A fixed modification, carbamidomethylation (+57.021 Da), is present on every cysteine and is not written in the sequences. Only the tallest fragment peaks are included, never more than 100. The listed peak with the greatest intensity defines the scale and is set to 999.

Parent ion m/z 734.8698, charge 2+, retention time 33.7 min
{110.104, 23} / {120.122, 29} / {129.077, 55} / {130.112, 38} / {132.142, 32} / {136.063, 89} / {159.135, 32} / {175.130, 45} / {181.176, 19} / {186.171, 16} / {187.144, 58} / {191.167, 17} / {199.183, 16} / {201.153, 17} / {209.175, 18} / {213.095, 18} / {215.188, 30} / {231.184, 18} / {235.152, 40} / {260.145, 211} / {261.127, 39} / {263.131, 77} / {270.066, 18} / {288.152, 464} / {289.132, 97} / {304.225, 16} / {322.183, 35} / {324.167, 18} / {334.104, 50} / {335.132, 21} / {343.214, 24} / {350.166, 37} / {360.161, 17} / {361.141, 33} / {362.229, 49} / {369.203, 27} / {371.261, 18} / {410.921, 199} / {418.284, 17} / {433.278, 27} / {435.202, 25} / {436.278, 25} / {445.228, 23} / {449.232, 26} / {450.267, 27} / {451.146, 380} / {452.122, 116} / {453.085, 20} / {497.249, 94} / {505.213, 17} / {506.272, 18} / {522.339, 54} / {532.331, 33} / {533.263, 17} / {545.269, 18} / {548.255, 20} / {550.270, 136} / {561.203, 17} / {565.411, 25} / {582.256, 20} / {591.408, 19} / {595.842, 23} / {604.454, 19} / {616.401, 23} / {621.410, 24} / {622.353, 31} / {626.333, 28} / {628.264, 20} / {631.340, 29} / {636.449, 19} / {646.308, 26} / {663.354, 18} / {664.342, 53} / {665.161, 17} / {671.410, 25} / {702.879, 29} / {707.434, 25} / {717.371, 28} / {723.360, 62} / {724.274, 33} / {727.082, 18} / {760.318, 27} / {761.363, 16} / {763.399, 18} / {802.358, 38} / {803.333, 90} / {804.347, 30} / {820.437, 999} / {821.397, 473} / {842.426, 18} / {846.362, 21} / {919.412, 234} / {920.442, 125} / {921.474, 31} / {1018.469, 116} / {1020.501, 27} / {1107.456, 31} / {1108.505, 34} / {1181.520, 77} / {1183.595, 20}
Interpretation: TWYVVPPEHGQR (very likely)
Mods: none
Formula: C68H97N19O18
Precursor mass error: -0.6 ppm
Explained intensity: 5%
Bond coverage: 3 of 11
Precursor neutral mass: 1467.725 Da
Residues whose order the peaks leave open: T1-V4, V5-P6, P7-E8, H9-R12
Ions assigned: 497.249 is y4; 550.270 is b4; 723.360 is y6

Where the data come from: Experimental condition: run type: standard. The spectra were recorded with HCD fragmentation. Origin: chemical peptide synthesis.